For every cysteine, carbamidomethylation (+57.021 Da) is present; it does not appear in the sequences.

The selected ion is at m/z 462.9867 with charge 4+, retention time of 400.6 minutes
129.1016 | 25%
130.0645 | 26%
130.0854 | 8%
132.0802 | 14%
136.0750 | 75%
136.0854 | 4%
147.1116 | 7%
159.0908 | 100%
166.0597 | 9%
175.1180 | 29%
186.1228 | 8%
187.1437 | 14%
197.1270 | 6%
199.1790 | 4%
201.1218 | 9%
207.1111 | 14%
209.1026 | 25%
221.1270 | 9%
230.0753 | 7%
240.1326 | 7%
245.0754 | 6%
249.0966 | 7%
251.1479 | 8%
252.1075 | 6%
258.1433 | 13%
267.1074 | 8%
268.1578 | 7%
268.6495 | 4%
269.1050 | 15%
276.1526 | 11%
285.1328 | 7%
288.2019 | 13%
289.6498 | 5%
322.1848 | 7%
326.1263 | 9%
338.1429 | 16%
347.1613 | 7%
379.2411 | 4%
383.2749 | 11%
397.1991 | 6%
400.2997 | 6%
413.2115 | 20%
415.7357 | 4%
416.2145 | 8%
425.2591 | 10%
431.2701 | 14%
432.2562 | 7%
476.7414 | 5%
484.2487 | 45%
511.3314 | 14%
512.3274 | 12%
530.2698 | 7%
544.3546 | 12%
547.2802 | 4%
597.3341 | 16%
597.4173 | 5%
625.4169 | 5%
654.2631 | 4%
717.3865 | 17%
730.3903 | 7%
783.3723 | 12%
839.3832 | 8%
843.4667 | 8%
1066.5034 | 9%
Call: KLHTDDELNWLAHEK (secure, 99%)
PTMs: none; Calculated mass: 1847.9166 Da; Error: +0.6 ppm; Backbone bonds with an ion: 9 of 14; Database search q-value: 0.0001; Source protein: FERM domain-containing protein (TRIADDRAFT_19795, B3RHY4); Residues: 144-158; Neutral mass: 1847.918 Da; Order not shown by the fragments: K1-H3, T4-E7
Labelled peaks:
ion	m/z
y1-H2O	129.1016
y1-NH3	130.0854
y1	147.1116
imm(W)	159.0908
y3++	207.1111
y2-H2O	258.1433
y2	276.1526
b5-NH3++	289.6498
LAH internal	322.1848
AHE internal	338.1429
b6-NH3++	347.1613
b3	379.2411
y3	413.2115
b8++	476.7414
y4	484.2487
y5	597.3341
b7	839.3832
b9	1066.5034
Another precursor seems to contribute: MHGVDNYTFHNVLDDQHIR (5+), giving y1 175.1180, b2 269.1050, y2 288.2019, b3 326.1263, y3 425.2591, b6 654.2631, y6 783.3723

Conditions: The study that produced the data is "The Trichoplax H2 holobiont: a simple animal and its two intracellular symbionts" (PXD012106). In terms of species, the sample is from Trichoplax sp. H2. Enzyme used for proteolysis: trypsin. Spectra were recorded on Q Exactive using HCD fragmentation.